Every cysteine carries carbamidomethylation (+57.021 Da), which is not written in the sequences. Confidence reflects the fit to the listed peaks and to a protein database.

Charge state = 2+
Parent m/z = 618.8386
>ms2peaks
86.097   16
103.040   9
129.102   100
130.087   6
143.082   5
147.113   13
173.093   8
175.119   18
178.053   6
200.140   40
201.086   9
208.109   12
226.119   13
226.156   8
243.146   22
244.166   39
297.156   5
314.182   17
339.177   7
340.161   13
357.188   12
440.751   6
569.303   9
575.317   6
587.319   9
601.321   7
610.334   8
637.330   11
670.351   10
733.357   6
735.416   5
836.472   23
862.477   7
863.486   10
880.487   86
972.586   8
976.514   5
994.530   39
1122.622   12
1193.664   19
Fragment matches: 86.097 L/I immonium, 129.102 y1-H2O+, 130.087 y1-NH3+, 147.113 y1+, 226.119 b2-NH3+, 226.156 y2-H2O+, 243.146 b2+, 244.166 y2+, 339.177 b3-H2O+, 340.161 b3-NH3+, 357.188 b3+, 440.751 y8++, 569.303 y5+, 637.330 int(PLTHST), 670.351 y6+, 862.477 y8-H2O+, 880.487 y8+, 976.514 y9-H2O+, 994.530 y9+, 1122.622 y10+
Candidates:
1) (carb)-AKNPLTHSTPK (prob. 75%)

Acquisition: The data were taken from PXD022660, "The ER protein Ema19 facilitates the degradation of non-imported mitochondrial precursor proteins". Species in the dataset: Chlamydomonas reinhardtii and Saccharomyces cerevisiae. Experimental condition: material: cell lysate; medium: full medium with 2% glucose; extract: GFP-Trap co-immunoprecipitation, on-bead tryptic digest. Digestion of the proteins employed trypsin. The mass spectrometer used for acquisition was Q Exactive HF. These are deconvoluted peaks, so an ion of higher charge, the precursor included, can appear at its 1+ m/z.